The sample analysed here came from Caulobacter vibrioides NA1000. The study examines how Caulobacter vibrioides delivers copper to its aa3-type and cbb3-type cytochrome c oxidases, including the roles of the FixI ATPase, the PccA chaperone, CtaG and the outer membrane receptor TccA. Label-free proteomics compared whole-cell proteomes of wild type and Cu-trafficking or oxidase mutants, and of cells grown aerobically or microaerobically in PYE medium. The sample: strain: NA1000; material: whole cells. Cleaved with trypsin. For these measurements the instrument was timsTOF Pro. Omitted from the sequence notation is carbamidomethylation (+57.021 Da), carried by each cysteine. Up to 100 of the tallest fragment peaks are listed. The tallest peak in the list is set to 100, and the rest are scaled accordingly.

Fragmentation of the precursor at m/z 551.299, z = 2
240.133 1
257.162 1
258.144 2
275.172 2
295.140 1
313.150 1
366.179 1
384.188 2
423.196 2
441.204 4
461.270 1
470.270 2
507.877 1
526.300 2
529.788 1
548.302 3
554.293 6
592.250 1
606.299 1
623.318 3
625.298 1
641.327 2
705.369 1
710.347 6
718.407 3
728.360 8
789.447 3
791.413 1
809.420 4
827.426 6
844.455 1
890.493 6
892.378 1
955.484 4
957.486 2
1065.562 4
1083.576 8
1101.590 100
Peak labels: 257.162 y2-H2O; 258.144 y2-NH3; 275.172 y2; 295.140 b3-H2O; 313.150 b3; 366.179 b4-H2O; 384.188 b4; 423.196 b5-H2O; 441.204 b5; 461.270 y4; 526.300 a6; 548.302 y5; 554.293 b6; 623.318 b7-H2O; 641.327 b7; 710.347 b8-H2O; 718.407 y7; 728.360 b8; 789.447 y8; 809.420 b9-H2O; 827.426 b9; 890.493 y9; 955.484 b10; 1101.590 prec
Candidate sequences:
1. QT(-18.01)TAGLSSVQK (confidence 85%)
PTMs: dehydration on T2
Formula: C46H80N14O17
Intensity explained: 86%
Bonds covered: 9 of 10
Precursor neutral mass: 1100.583 Da
Order not shown by the fragments: Q1-T2